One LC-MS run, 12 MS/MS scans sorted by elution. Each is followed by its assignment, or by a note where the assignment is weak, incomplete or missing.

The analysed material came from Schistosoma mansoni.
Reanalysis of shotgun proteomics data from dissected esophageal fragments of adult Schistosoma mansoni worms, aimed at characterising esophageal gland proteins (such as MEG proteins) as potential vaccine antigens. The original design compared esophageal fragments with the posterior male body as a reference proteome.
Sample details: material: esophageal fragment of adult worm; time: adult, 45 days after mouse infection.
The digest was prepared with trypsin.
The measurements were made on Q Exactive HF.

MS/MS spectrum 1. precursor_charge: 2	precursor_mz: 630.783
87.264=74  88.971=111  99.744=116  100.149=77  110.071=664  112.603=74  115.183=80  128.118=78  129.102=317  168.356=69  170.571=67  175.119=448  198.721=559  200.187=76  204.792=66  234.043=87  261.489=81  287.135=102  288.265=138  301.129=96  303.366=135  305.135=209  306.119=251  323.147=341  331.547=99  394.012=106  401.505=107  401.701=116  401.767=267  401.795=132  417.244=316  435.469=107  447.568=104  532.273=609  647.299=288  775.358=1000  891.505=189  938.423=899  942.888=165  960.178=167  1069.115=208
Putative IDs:
* ANHYGAN(deam)DIER [0.99]
Matched intensity: 57%
Neutral mass: 1259.551 Da
Stretches of unproven order: A1-H3, G5-A6, I9-E10
Ion assignments: 175.119 y1, 417.244 y3, 532.273 y4, 647.299 y5, 775.358 y7, 938.423 y8, 323.147 b3, 287.135 y2-NH3, 305.135 b3-H2O, 306.119 b3-NH3, 301.129 internal HY, 110.071 immonium H

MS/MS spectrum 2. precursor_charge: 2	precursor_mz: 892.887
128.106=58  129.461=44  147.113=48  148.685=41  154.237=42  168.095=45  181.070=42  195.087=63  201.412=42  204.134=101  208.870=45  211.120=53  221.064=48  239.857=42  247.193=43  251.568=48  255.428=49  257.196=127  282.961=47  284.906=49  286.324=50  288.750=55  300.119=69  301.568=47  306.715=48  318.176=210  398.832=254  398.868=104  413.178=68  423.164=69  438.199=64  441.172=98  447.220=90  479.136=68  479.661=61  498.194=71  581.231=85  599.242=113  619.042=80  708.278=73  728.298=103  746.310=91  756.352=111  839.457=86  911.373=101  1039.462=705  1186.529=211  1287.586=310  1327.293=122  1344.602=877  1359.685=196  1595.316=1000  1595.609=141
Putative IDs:
* DSTHGTFPGEVSTENGK with a sodium ion in place of a proton (+21.982 Da); the site is not settled [0.90]
Neutral mass: 1783.759 Da
Ion assignments: 147.113 y1, 204.134 y2, 318.176 y3, 756.352 y7, 1039.462 y10, 1186.529 y11, 1287.586 y12, 1344.602 y13, 441.172 b4, 498.194 b5, 599.242 b6, 746.310 b7, 423.164 b4-H2O, 581.231 b6-H2O, 728.298 b7-H2O, 413.178 b8-H2O²⁺, 195.087 internal HG

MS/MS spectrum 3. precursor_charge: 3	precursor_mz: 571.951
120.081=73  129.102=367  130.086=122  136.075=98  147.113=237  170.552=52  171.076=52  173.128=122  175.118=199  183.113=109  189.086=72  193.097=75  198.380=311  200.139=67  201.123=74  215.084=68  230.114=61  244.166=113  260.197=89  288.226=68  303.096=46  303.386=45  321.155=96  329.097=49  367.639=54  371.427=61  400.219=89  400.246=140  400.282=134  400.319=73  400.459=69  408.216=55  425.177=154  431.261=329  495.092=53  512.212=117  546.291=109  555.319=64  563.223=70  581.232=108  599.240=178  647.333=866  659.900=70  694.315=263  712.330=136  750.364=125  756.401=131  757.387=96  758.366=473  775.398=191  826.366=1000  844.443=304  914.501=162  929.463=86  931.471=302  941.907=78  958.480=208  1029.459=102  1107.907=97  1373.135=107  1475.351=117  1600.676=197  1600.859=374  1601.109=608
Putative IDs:
* ATDHSSINIQTN(deam)GNLK [0.98]
Matched intensity: 49%
Neutral mass: 1712.831 Da
Stretches of unproven order: A1-H4, G13-N14
Ion assignments: 147.113 y1, 260.197 y2, 431.261 y4, 546.291 y5, 647.333 y6, 775.398 y7, 425.177 b4, 512.212 b5, 599.240 b6, 712.330 b7, 826.366 b8, 129.102 y1-H2O, 130.086 y1-NH3, 757.387 y7-H2O, 758.366 y7-NH3, 581.232 b6-H2O, 694.315 b7-H2O, 173.128 internal SI-CO, 183.113 internal SI-H2O, 201.123 internal SI, 230.114 internal QT

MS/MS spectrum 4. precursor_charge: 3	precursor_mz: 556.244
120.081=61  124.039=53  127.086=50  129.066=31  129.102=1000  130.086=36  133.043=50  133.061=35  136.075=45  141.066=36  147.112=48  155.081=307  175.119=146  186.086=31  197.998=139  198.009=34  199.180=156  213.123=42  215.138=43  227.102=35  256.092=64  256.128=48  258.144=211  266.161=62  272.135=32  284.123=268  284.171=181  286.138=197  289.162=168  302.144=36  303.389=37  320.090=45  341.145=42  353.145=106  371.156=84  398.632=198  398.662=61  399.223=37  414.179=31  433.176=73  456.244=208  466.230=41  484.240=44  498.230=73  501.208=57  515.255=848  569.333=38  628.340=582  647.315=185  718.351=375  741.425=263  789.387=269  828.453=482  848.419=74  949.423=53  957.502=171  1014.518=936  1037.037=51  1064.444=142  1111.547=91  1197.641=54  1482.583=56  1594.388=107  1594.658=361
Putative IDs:
* (cam)-VEIGM(ox)DC(cam)AASEFHK [0.75]
Neutral mass: 1665.710 Da
Ion assignments: 147.112 y1, 284.171 y2, 647.315 y5, 718.351 y6, 789.387 y7, 949.423 y8, 1064.444 y9, 286.138 b2, 399.223 b3, 456.244 b4, 130.086 y1-NH3, 266.161 y2-H2O, 272.135 y4-NH3²⁺, 129.102 a1, 258.144 a2, 320.090 internal GM(ox)D, 414.179 internal EFH, 433.176 internal IGM(ox)D, 501.208 internal SEFH, 120.081 immonium F, 133.043 immonium C(cam)

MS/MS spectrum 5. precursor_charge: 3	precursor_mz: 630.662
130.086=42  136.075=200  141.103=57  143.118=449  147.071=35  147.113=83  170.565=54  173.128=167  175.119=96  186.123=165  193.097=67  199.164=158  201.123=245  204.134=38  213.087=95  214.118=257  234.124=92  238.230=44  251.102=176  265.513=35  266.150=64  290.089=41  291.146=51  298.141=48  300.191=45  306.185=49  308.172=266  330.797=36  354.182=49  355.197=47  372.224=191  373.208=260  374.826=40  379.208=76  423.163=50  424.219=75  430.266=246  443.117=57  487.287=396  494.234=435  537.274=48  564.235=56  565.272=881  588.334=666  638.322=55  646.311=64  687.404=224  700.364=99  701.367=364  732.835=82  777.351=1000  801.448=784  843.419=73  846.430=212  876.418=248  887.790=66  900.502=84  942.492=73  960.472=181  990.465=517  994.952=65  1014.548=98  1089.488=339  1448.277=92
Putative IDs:
* (cam)-LHADAPDVNVNVTGPSVK [0.55]
* LH(cam)ADAPDVNVNVTGPSVK [0.15]
Neutral mass: 1888.964 Da
Ion assignments (best match): 147.113 y1, 430.266 y4, 487.287 y5, 588.334 y6, 687.404 y7, 801.448 y8, 1014.548 y10, 308.172 b2, 379.208 b3, 494.234 b4, 565.272 b5, 777.351 b7, 876.418 b8, 990.465 b9, 130.086 y1-NH3, 143.118 a1, 537.274 a5, 173.128 internal VT-CO, 186.123 internal VN-CO, 201.123 internal VT, 213.087 internal PD, 214.118 internal VN, 355.197 internal VTGP

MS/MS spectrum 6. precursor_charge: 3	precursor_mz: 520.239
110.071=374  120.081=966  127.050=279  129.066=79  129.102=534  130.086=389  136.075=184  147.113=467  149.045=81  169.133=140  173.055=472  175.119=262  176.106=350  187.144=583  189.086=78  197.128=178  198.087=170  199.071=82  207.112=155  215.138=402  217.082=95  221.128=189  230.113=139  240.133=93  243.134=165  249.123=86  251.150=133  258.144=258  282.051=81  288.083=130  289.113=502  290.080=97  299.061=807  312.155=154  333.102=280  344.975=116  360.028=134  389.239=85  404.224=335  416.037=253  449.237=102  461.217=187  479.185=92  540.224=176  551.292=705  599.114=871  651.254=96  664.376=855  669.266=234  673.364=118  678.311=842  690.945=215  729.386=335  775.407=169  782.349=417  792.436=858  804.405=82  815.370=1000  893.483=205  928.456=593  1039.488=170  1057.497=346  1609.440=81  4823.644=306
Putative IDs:
* N(deam)GDTLELHC(cam)ELEK [0.95]
Matched intensity: 30%
Neutral mass: 1557.695 Da
Stretches of unproven order: N1-G2, T4-L5, C9-E10, L11-E12
Ion assignments: 147.113 y1, 389.239 y3, 678.311 y5, 815.370 y6, 928.456 y7, 1057.497 y8, 173.055 b2, 288.083 b3, 129.102 y1-H2O, 130.086 y1-NH3, 258.144 y2-H2O, 1039.488 y8-H2O, 540.224 internal ELHC(cam), 110.071 immonium H

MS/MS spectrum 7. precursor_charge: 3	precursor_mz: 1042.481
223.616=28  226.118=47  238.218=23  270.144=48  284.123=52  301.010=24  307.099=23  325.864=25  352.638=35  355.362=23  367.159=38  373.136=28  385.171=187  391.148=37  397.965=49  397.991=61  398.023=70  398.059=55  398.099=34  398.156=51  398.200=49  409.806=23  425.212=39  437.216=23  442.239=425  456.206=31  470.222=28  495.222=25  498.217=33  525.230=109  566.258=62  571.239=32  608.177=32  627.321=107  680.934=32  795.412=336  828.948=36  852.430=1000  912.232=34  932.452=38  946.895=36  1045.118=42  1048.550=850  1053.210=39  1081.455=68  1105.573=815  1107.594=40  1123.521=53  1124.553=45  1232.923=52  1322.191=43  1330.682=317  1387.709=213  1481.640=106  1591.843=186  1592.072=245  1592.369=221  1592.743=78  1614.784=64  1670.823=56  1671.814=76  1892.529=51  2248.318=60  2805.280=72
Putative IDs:
* DGTP(ox)GVDAPDGEVGATGPEGPQGPVGPAGQP(ox)GPR [0.35]
Neutral mass: 3124.421 Da
Ion assignments: 442.239 y4, 627.321 y6, 795.412 y8, 852.430 y9, 1048.550 y11, 1105.573 y12, 1330.682 y14, 1387.709 y15, 1670.823 y18, 425.212 y4-NH3, 525.230 b6-H2O, 226.118 internal PQ, 270.144 internal P(ox)GV, 284.123 internal DAP, 385.171 internal P(ox)GVD, 456.206 internal P(ox)GVDA, 498.217 internal PDGEV, 566.258 internal PEGPQG, 1671.814 y18 13C

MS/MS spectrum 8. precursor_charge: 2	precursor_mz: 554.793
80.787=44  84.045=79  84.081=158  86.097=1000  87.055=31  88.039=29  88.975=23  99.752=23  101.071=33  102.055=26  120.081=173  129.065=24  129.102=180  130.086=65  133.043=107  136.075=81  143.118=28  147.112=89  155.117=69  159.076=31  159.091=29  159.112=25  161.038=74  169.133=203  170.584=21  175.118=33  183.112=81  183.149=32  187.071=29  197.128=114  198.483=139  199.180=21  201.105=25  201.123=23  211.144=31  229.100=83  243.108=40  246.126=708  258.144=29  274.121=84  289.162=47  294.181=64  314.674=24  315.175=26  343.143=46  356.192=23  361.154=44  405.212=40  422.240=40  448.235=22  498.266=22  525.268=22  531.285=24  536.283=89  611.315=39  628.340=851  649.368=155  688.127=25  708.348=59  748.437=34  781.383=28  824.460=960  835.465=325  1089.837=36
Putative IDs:
* C(cam)LSVLNQFK [0.99]
Matched intensity: 52%
Neutral mass: 1107.571 Da
Stretches of unproven order: C1-L2
Ion assignments: 147.112 y1, 294.181 y2, 422.240 y3, 536.283 y4, 649.368 y5, 748.437 y6, 835.465 y7, 274.121 b2, 361.154 b3, 129.102 y1-H2O, 130.086 y1-NH3, 405.212 y3-NH3, 343.143 b3-H2O, 133.043 a1, 246.126 a2, 183.112 internal LS-H2O, 201.123 internal LS, 243.108 internal NQ, 356.192 internal LNQ, 84.045 immonium Q-NH3, 84.081 immonium K-NH3, 86.097 immonium L/I, 87.055 immonium N, 101.071 immonium Q, 120.081 immonium F

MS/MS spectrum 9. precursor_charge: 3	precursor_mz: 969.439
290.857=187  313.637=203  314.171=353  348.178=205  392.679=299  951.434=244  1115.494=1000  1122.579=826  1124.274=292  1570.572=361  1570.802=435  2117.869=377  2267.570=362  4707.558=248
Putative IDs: unidentified
Neutral mass: 2905.295 Da

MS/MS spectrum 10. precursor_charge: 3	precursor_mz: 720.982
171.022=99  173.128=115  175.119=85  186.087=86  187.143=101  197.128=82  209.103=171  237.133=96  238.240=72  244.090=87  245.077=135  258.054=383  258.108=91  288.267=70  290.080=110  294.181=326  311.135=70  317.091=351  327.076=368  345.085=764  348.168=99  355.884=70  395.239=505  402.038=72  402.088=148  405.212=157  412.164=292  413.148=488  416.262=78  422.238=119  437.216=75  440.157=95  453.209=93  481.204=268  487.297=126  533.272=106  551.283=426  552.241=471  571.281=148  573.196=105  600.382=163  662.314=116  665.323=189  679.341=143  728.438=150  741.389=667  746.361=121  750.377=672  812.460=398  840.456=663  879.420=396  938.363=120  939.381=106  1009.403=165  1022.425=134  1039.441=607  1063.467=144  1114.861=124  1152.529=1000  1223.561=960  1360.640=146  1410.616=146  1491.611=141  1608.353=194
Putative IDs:
* C(cam)N(-nh3)SLDEVHALC(cam)EAQEQFK [0.75]
Neutral mass: 2159.924 Da
Ion assignments: 294.181 y2, 422.238 y3, 551.283 y4, 679.341 y5, 750.377 y6, 879.420 y7, 1039.441 y8, 1152.529 y9, 1223.561 y10, 1360.640 y11, 258.054 b2, 345.085 b3, 573.196 b5, 938.363 b8, 1009.403 b9, 405.212 y3-NH3, 533.272 y4-H2O, 662.314 y5-NH3, 1022.425 y8-NH3, 327.076 b3-H2O, 440.157 b4-H2O, 317.091 a3, 209.103 internal HA, 237.133 internal VH, 245.077 internal DE, 258.108 internal QE, 290.080 internal C(cam)E, 437.216 internal EVHA, 481.204 internal DEVH

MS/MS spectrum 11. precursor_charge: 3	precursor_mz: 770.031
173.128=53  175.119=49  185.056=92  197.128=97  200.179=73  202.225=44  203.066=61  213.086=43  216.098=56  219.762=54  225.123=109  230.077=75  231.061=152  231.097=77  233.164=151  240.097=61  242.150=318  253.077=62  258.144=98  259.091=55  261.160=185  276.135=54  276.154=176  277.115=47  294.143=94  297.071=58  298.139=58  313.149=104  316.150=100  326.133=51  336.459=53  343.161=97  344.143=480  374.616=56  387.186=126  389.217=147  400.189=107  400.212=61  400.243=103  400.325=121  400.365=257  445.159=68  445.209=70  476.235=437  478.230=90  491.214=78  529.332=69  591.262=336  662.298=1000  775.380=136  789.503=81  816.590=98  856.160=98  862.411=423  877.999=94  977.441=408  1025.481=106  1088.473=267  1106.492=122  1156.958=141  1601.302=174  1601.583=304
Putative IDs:
* N(deam)DLFLQLQTEQDSLADAEEK [0.95]
Matched intensity: 60%
Neutral mass: 2307.071 Da
Stretches of unproven order: N1-D2, L5-Q11, A17-E18, E19-K20
Ion assignments: 276.154 y2, 476.235 y4, 591.262 y5, 662.298 y6, 775.380 y7, 862.411 y8, 977.441 y9, 231.061 b2, 344.143 b3, 491.214 b4, 258.144 y2-H2O, 387.186 y3-H2O, 1088.473 y10-NH3, 326.133 b3-H2O, 203.066 a2, 316.150 a3, 213.086 internal TE-H2O, 231.097 internal TE, 233.164 internal LF-CO, 242.150 internal LQ, 259.091 internal EE, 261.160 internal LF, 389.217 internal FLQ, 445.159 internal DAEE

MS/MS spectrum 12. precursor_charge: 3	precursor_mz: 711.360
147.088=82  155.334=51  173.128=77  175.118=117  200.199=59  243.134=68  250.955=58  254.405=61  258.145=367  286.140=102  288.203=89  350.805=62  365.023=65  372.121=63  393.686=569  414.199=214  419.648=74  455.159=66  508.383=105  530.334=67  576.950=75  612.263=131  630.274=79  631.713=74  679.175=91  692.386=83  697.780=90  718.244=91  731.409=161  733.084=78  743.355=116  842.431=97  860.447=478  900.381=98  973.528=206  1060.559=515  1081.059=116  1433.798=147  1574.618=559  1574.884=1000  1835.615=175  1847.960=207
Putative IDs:
* (cam)-DLQSEIESLSLENSELIR [0.70]
Neutral mass: 2131.058 Da
Ion assignments: 175.118 y1, 288.203 y2, 530.334 y4, 731.409 y6, 860.447 y7, 973.528 y8, 1060.559 y9, 286.140 b2, 414.199 b3, 630.274 b5, 743.355 b6, 842.431 y7-H2O, 612.263 b5-H2O, 258.145 a2